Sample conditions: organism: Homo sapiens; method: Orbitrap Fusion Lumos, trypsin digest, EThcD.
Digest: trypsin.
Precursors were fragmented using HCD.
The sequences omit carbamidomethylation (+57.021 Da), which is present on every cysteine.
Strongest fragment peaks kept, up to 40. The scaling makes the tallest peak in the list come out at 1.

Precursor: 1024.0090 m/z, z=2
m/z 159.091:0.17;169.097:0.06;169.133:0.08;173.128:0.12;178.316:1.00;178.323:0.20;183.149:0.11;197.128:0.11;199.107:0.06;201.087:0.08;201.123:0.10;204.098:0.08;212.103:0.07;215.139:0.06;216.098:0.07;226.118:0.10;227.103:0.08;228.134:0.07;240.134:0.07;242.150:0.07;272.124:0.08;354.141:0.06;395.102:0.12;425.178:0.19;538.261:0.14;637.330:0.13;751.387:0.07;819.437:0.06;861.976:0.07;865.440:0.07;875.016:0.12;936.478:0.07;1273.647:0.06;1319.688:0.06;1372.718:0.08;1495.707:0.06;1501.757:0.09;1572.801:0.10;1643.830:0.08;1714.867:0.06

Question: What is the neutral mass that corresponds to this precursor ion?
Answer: 2046.003 Da [(m/z − 1.00728) × 2].

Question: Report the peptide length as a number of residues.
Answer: 20 residues long.

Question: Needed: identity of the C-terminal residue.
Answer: Asparagine, i.e. N.

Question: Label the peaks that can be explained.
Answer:
  204.098 y2 +AN
  354.141 b3 +[Gln->pyro-Glu]-QQN
  425.178 b4 +A
  538.261 b5 +L
  637.330 b6 +V
  1273.647 b12
  1372.718 b13 +V
  1501.757 b14 +E
  751.387 b14 2+
  1572.801 b15 +A
  1643.830 b16 +A
  1714.867 b17 +A
  819.437 b8-H2O
  212.103 a2
  272.124 int. EAA

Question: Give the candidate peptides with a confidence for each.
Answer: [Gln->pyro-Glu]-QQNALVSLIAHDVEAAAEAN
Conf.: 0.99

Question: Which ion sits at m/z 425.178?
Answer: m/z 425.178 is b4: the first 4 residues (QQNA), charge 1+.

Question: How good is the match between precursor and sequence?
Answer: The calculated m/z equals 1024.0082; accordingly, the error equals +0.8 ppm.